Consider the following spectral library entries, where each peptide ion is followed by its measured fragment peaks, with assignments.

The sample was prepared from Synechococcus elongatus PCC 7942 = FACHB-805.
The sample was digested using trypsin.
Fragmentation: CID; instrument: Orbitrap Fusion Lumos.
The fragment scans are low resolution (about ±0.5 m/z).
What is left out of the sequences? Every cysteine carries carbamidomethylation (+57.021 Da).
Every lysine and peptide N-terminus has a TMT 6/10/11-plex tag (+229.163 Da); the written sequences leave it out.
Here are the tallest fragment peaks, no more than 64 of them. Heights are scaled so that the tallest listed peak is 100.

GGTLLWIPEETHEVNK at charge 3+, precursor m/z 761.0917
• 376.35 → 12 y1
• 475.35 → 33
• 476.36 → 20
• 478.84 → 10 y6++
• 490.34 → 37 y2
• 491.33 → 8 y2 isotope
• 558.36 → 10 b4
• 589.39 → 37 y3
• 590.36 → 14 y3 isotope
• 603.33 → 8
• 647.68 → 10
• 648.38 → 7
• 656.56 → 100 y9++
• 657.42 → 20
• 671.46 → 38 b5
• 672.51 → 17 b5 isotope
• 673.57 → 7
• 703.74 → 9
• 704.63 → 17
• 712.69 → 8
• 713.59 → 7
• 715.57 → 11
• 717.50 → 9
• 718.45 → 36 y4
• 719.55 → 12 y4 isotope
• 723.15 → 11
• 724.34 → 8
• 733.42 → 7
• 734.52 → 7
• 738.68 → 7
• 739.96 → 15
• 740.97 → 10
• 742.53 → 13
• 743.45 → 19
• 744.66 → 11
• 745.84 → 15
• 746.64 → 12
• 749.06 → 9
• 749.99 → 7
• 751.46 → 21
• 752.64 → 10
• 804.63 → 7
• 805.66 → 9
• 832.95 → 7
• 847.10 → 49 b13++
• 847.92 → 7
• 855.50 → 20 y5
• 857.49 → 42 b6
• 858.51 → 25 b6 isotope
• 859.67 → 7
• 882.64 → 7
• 896.70 → 24 b14++
• 956.48 → 9 y6
• 970.54 → 62 b7
• 971.65 → 36 b7 isotope
• 972.64 → 9
• 1044.65 → 13
• 1045.59 → 36
• 1046.64 → 15
• 1063.52 → 7
• 1175.75 → 8
• 1311.68 → 22 y9
• 1312.67 → 14 y9 isotope
• 1426.67 → 8 b11
Probability correct: 0.99

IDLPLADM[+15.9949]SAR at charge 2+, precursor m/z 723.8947
• 343.26 → 2
• 416.25 → 5
• 417.37 → 1
• 458.34 → 10 b2
• 459.34 → 2 b2 isotope
• 480.23 → 4 y4
• 530.26 → 2
• 571.43 → 4 b3
• 595.30 → 1
• 650.42 → 1 b4-H2O
• 659.52 → 2
• 692.11 → 100
• 692.97 → 9
• 696.54 → 1
• 702.05 → 2
• 705.45 → 2
• 706.55 → 3
• 713.66 → 1
• 714.81 → 4 precursor-H2O++
• 715.70 → 2
• 781.58 → 1 b5
• 812.55 → 2
• 852.56 → 1 b6
• 876.47 → 3 y8
• 877.54 → 1 y8 isotope
• 916.57 → 1
• 925.66 → 3
• 926.57 → 1
• 967.64 → 7 b7
• 968.59 → 3 b7 isotope
• 989.57 → 4 y9
• 990.57 → 2 y9 isotope
• 1104.66 → 1
• 1289.78 → 1
• 1290.71 → 1
Probability correct: 0.99

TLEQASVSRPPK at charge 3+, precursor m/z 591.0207
• 230.27 → 17
• 231.18 → 5
• 285.81 → 14 y3++
• 376.34 → 47 y1
• 377.30 → 22
• 421.37 → 6 b6-H2O++
• 434.31 → 5
• 444.34 → 9 b2
• 447.53 → 9
• 448.45 → 25
• 449.48 → 5
• 473.42 → 17 y2
• 474.39 → 5 y2 isotope
• 500.63 → 10 y7++
• 507.44 → 18
• 530.46 → 4
• 536.03 → 5 y8++
• 538.75 → 4
• 545.45 → 5 a3
• 546.50 → 5
• 552.52 → 9 y3-H2O
• 555.45 → 4 b3-H2O
• 558.55 → 65
• 559.58 → 29
• 560.48 → 9
• 561.46 → 6
• 562.48 → 6
• 570.39 → 66 y3
• 571.49 → 22 y3 isotope
• 572.62 → 15
• 573.48 → 33 b3
• 574.56 → 12 b3 isotope
• 575.54 → 12
• 576.66 → 8
• 577.67 → 4
• 581.57 → 23
• 582.62 → 11
• 583.49 → 6
• 585.06 → 11
• 600.12 → 19 y9++
• 601.53 → 39 b9++
• 602.53 → 6
• 612.48 → 9
• 664.70 → 5 y10++
• 676.47 → 13
• 701.49 → 12 b4
• 707.40 → 4
• 721.12 → 16 y11++
• 721.93 → 4
• 771.83 → 18
• 772.64 → 8
• 790.12 → 5
• 796.55 → 5 y5-NH3
• 798.63 → 19
• 799.76 → 12
• 800.73 → 9
• 807.31 → 100
• 808.28 → 64
• 809.19 → 49
• 810.31 → 14
• 841.68 → 7
• 859.57 → 9 b6
• 958.69 → 5 b7
• 1023.79 → 5
Probability correct: 0.99

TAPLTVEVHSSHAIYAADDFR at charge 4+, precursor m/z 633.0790
• 322.17 → 53 y2
• 323.18 → 8
• 347.96 → 8
• 398.29 → 8
• 429.18 → 7 y7++
• 437.20 → 7 y3
• 447.35 → 13
• 471.45 → 8
• 474.28 → 8
• 487.40 → 13
• 497.15 → 49 b12+++ or y13+++
• 511.43 → 9
• 514.74 → 7
• 520.74 → 100
• 521.44 → 30 y9++
• 530.42 → 8
• 549.16 → 58
• 552.27 → 22 y4
• 553.17 → 8 y4 isotope
• 558.52 → 98 b14+++
• 559.66 → 9
• 575.20 → 8
• 588.34 → 8
• 589.55 → 19 b9++ or y10++
• 602.34 → 9
• 603.39 → 22
• 604.26 → 9
• 605.26 → 9
• 606.39 → 9
• 610.40 → 9
• 611.36 → 10
• 612.74 → 90 b15+++
• 613.47 → 19
• 614.36 → 16
• 615.36 → 16
• 616.31 → 12
• 618.07 → 7
• 621.43 → 8
• 623.37 → 64 y5
• 624.44 → 31 y5 isotope
• 660.29 → 11
• 676.69 → 10 b11++ or y12++
• 694.30 → 42 y6
• 695.36 → 32
• 696.47 → 9
• 698.68 → 21
• 713.54 → 8 b5
• 731.08 → 8
• 736.59 → 70
• 737.23 → 97
• 738.21 → 8
• 739.26 → 7
• 745.28 → 43 y13++ or b12++
• 746.07 → 15
• 780.57 → 57 b13++
• 781.55 → 13
• 795.51 → 12
• 837.15 → 59 b14++
• 838.13 → 12
• 857.35 → 62 y7
• 858.33 → 37 y7 isotope
• 859.50 → 29
• 909.17 → 13 y16++
• 919.17 → 10
Probability correct: 0.99